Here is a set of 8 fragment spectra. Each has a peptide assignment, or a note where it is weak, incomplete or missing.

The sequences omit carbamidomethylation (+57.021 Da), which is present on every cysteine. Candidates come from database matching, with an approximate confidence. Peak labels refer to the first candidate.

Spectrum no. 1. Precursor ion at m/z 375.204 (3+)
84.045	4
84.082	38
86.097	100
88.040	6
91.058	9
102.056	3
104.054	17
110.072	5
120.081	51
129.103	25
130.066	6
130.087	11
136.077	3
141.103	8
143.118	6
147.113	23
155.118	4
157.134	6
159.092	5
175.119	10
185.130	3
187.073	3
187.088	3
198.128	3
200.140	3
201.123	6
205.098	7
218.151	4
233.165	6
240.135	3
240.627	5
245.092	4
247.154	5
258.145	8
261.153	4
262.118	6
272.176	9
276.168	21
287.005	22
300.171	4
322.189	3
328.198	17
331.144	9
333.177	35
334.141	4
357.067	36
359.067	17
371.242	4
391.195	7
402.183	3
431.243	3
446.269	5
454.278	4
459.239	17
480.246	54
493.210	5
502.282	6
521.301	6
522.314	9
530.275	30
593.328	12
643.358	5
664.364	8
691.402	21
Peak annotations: 147.11 (y1 +K) | 333.18 (y3 +GE) | 480.25 (y4 +F) | 240.63 (y4++) | 593.33 (y5 +L) | 664.36 (y6 +A) | 200.14 (b2 +KA) | 328.20 (b4 +GA) | 459.24 (b5 +M) | 530.28 (b6 +A) | 643.36 (b7 +L) | 129.10 (y1-H2O) | 130.09 (y1-NH3) | 258.15 (y2-H2O) | 240.14 (b3-NH3) | 431.24 (a5) | 502.28 (a6) | 157.13 (internal-AL-CO) | 185.13 (internal-AL) | 187.07 (internal-GE) | 205.10 (internal-FG) | 331.14 (internal-AGAM) | 334.14 (internal-FGE) | 84.05 (imm E-H2O) | 84.08 (imm K-NH3) | 86.10 (imm L/I) | 102.06 (imm E) | 104.05 (imm M) | 120.08 (imm F)
Assignment: KAGAMALFGEK picked at isotope +1
Confidence: 0.99

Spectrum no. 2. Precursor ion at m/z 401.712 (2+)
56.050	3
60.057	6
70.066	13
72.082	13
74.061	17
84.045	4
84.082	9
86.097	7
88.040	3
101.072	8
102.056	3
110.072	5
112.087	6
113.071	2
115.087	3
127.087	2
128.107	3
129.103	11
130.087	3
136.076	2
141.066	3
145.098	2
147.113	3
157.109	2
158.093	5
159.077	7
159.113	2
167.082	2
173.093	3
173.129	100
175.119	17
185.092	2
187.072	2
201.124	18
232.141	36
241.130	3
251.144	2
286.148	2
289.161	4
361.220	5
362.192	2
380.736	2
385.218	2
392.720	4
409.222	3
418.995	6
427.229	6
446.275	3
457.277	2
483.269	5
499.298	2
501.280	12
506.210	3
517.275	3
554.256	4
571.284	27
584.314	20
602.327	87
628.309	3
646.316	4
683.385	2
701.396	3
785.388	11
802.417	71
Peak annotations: 175.12 (y1 +R) | 232.14 (y2 +G) | 517.28 (y5 +LGD) | 646.32 (y6 +E) | 286.15 (b2 +RE) | 571.28 (b5 +LGD) | 628.31 (b6 +G) | 157.11 (y1-H2O) | 158.09 (y1-NH3) | 554.26 (b5-NH3) | 802.42 (precursor) | 84.05 (imm E-H2O) | 86.10 (imm L/I) | 88.04 (imm D) | 102.06 (imm E) | 112.09 (imm R-NH3)
Assignment: RELGDGR
Confidence: 0.35
Other possibilities: REVEGGR (prob. 0.25); none of these (prob. 0.40)
The fragments do not clearly separate these candidates.

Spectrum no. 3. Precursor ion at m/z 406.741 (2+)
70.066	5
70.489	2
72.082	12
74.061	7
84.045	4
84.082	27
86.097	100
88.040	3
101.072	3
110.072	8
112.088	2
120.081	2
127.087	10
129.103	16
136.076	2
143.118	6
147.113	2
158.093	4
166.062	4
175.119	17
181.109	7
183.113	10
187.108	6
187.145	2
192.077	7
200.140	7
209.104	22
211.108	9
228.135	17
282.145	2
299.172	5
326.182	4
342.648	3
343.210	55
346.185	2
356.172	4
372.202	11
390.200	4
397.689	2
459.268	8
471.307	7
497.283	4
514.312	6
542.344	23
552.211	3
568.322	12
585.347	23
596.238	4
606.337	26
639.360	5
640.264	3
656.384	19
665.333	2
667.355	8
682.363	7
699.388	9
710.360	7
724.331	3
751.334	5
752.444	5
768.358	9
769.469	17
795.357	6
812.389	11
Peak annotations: 175.12 (y1 +R) | 343.21 (y3 +PA) | 514.31 (y4 +K(+43.01)) | 585.35 (y5 +A) | 699.39 (y6 +N) | 228.14 (b2 +LN) | 299.17 (b3 +A) | 158.09 (y1-NH3) | 326.18 (y3-NH3) | 497.28 (y4-NH3) | 568.32 (y5-NH3) | 682.36 (y6-NH3) | 211.11 (b2-NH3) | 282.15 (b3-NH3) | 200.14 (a2) | 70.07 (imm P) | 86.10 (imm L/I) | 112.09 (imm R-NH3)
Assignment: LNAK(+43.01)PAR
Confidence: 0.90

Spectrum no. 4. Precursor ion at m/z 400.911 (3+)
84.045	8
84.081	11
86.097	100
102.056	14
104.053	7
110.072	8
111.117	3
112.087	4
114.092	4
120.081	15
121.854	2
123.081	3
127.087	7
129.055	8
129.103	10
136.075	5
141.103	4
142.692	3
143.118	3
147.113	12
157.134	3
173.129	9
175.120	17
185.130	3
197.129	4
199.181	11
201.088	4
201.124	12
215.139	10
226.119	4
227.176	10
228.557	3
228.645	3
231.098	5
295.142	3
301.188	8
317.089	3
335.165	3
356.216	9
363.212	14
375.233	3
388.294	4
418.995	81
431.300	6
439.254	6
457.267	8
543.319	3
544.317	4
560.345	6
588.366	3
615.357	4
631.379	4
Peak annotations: 147.11 (y1 +K) | 431.30 (y3 +IK(+43.01)) | 560.35 (y4 +E) | 631.38 (y5 +A) | 544.32 (y9++) | 227.18 (b2 +IL) | 356.22 (b3 +E) | 457.27 (b4 +T) | 129.10 (y1-H2O) | 301.19 (y2-NH3) | 543.32 (y4-NH3) | 439.25 (b4-H2O) | 199.18 (a2) | 84.05 (imm E-H2O) | 84.08 (imm K-NH3) | 86.10 (imm L/I) | 102.06 (imm E)
Assignment: ILETLAEIK(+43.01)K
Confidence: 0.90

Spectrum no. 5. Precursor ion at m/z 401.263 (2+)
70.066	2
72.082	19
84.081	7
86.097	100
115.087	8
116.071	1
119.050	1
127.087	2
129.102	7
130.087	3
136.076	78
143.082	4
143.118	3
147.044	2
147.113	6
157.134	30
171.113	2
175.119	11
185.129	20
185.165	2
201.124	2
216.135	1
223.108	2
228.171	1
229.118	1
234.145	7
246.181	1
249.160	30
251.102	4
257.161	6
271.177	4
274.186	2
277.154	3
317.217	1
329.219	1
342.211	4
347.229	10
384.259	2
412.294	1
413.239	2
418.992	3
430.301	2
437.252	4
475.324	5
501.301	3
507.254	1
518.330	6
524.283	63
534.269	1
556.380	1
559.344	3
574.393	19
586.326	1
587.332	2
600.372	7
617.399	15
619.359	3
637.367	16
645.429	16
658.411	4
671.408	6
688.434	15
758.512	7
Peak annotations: 147.11 (y1 +K) | 234.15 (y2 +S) | 347.23 (y3 +L) | 518.33 (y4 +K(+43.01)) | 617.40 (y5 +V) | 688.43 (y6 +A) | 185.13 (b2 +LA) | 129.10 (y1-H2O) | 130.09 (y1-NH3) | 216.14 (y2-H2O) | 329.22 (y3-H2O) | 501.30 (y4-NH3) | 600.37 (y5-NH3) | 671.41 (y6-NH3) | 157.13 (a2) | 143.12 (internal-AV-CO) | 171.11 (internal-AV) | 201.12 (internal-LS) | 271.18 (internal-VK(+43.01)) | 342.21 (internal-AVK(+43.01)) | 384.26 (internal-VK(+43.01)L) | 72.08 (imm V) | 84.08 (imm K-NH3) | 86.10 (imm L/I)
Assignment: LAVK(+43.01)LSK
Confidence: 0.90

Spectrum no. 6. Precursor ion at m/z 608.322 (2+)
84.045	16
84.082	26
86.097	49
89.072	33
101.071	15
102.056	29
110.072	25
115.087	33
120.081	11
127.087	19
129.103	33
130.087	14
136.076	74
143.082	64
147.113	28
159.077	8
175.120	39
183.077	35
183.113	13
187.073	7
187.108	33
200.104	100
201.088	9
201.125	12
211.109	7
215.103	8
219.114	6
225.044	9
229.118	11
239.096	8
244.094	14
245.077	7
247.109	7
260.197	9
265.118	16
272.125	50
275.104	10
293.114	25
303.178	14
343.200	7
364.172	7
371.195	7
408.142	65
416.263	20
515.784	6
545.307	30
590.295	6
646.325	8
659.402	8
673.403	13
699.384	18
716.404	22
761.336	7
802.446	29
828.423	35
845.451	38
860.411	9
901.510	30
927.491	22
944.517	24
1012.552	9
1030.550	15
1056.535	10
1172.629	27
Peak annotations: 175.12 (y1 +R) | 303.18 (y2 +Q) | 416.26 (y3 +L) | 545.31 (y4 +E) | 716.40 (y5 +K(+43.01)) | 845.45 (y6 +E) | 944.52 (y7 +V) | 143.08 (b2 +AA) | 272.13 (b3 +E) | 371.20 (b4 +V) | 699.38 (y5-NH3) | 828.42 (y6-NH3) | 927.49 (y7-NH3) | 1056.54 (y8-NH3) | 115.09 (a2) | 343.20 (a4) | 84.05 (imm E-H2O) | 86.10 (imm L/I) | 101.07 (imm Q) | 102.06 (imm E)
Assignment: AAEVEK(+43.01)ELQR
Confidence: 0.90

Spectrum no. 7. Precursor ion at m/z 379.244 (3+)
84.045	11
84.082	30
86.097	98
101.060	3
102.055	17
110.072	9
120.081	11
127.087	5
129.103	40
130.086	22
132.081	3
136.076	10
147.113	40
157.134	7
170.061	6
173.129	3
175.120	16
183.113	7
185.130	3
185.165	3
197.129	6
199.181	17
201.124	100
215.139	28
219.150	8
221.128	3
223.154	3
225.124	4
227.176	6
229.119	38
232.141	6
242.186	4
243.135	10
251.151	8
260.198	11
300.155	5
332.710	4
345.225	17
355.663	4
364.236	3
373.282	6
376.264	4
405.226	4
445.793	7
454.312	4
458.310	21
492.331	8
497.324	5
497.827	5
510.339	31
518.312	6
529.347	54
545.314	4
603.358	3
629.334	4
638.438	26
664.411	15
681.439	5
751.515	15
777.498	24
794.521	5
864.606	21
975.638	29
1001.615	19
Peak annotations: 147.11 (y1 +K) | 260.20 (y2 +L) | 373.28 (y3 +L) | 510.34 (y4 +H) | 638.44 (y5 +K) | 751.52 (y6 +L) | 376.26 (y6++) | 864.61 (y7 +L) | 497.32 (y8++ +E) | 129.10 (y1-H2O) | 130.09 (y1-NH3) | 242.19 (y2-H2O) | 492.33 (y4-H2O) | 975.64 (y8-H2O) | 364.24 (internal-HLL) | 84.05 (imm E-H2O) | 84.08 (imm K-NH3) | 86.10 (imm L/I) | 102.06 (imm E) | 110.07 (imm H) | 497.83 (y8++ M+1)
Assignment: (+43.01)-VELLKHLLK
Confidence: 0.55
Other possibilities: VELLK(+43.01)HLLK (prob. 0.15); none of these (prob. 0.30)
The peaks do not settle the modification site.

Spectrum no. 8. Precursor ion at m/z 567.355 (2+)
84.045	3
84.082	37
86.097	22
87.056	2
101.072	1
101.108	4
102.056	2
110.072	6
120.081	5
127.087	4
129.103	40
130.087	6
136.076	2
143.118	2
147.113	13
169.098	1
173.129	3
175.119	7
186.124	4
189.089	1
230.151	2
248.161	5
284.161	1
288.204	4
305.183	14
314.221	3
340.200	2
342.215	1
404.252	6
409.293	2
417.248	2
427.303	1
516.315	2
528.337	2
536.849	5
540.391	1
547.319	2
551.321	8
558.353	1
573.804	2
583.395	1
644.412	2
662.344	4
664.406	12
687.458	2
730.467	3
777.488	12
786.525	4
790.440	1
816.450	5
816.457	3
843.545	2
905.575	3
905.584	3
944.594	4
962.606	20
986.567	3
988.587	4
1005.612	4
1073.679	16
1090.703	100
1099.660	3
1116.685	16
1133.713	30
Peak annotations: 147.11 (y1 +K) | 248.16 (y2 +T) | 305.18 (y3 +G) | 404.25 (y4 +V) | 551.32 (y5 +F) | 664.41 (y6 +L) | 777.49 (y7 +I) | 1005.61 (y9 +GK(+43.01)) | 186.12 (b2 +KG) | 583.40 (b5 +K(+43.01)IL) | 730.47 (b6 +F) | 129.10 (y1-H2O) | 130.09 (y1-NH3) | 230.15 (y2-H2O) | 988.59 (y9-NH3) | 169.10 (b2-NH3) | 340.20 (b3-NH3) | 101.11 (a1) | 558.35 (precursor-H2O++) | 1133.71 (precursor) | 342.22 (internal-GK(+43.01)I) | 417.25 (internal-LFVG) | 84.08 (imm K-NH3) | 86.10 (imm L/I) | 120.08 (imm F)
Assignment: KGK(+43.01)ILFVGTK
Confidence: 0.60
Other possibilities: K(+43.01)GKILFVGTK (prob. 0.25)
The peaks do not settle the modification site.

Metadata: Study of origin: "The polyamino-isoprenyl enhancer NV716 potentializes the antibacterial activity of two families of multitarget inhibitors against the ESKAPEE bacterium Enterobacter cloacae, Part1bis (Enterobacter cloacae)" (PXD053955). In terms of species, the sample is from Enterobacter cloacae. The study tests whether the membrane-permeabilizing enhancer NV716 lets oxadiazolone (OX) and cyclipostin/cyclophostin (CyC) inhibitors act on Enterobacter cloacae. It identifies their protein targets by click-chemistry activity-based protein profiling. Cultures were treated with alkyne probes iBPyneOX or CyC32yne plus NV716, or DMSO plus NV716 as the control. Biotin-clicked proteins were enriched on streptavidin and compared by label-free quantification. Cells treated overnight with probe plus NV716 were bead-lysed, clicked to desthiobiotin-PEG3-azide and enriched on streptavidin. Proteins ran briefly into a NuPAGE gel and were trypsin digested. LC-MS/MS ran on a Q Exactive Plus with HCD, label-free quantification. Peptides were generated by digestion with trypsin. The spectra were recorded on Q Exactive Plus. The software merged each recognised isotope cluster into one peak at charge 1.